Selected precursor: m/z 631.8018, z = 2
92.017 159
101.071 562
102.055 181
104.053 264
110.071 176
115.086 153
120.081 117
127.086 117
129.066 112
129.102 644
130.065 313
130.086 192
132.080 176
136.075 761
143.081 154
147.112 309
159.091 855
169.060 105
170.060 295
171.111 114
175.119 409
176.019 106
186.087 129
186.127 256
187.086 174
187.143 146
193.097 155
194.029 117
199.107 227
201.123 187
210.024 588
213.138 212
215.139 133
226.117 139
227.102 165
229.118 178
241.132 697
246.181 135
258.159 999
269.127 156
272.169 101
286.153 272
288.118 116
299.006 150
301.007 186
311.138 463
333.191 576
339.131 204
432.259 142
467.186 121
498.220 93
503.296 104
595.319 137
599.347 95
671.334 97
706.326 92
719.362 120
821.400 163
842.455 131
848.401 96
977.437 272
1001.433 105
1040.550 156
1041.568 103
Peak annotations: E immonium at 102.055, y1-H2O+ at 129.102, y1-NH3+ at 130.086, y1+ at 147.112, W immonium at 159.091, a2+ at 258.159, b2+ at 286.153, internal SEA at 288.118, y2+ at 333.191, y3+ at 432.259, y4+ at 503.296, y6+ at 719.362
Proposed sequence: WVEESEAVWK [near certain, 99%]
Precursor error: -7.0 ppm
Share of listed intensity explained: 30%
Cleavages seen: 6 of 9
From protein: Serine aminopeptidase S33 domain-containing protein (NITMOv2_4849, A0A0K2GKR5)
Residues: 171-180
Taxon: Nitrospira moscoviensis
Stretches of unproven order: W1-V2, S5-E6

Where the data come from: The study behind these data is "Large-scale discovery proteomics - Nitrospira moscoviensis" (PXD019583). Source organism: Nitrospira moscoviensis. Conditions of this sample: run type: fraction series; strain: M-1; genome: NZ_CP011801.1; material: cells; medium: NOB mineral salts medium with nitrite; setting: membrane bioreactor, steady state; extract: soluble protein fraction, high pH reversed-phase fractionated; fraction: high pH fraction 4. Protease used: trypsin. Mass spectrometer used: Q Exactive.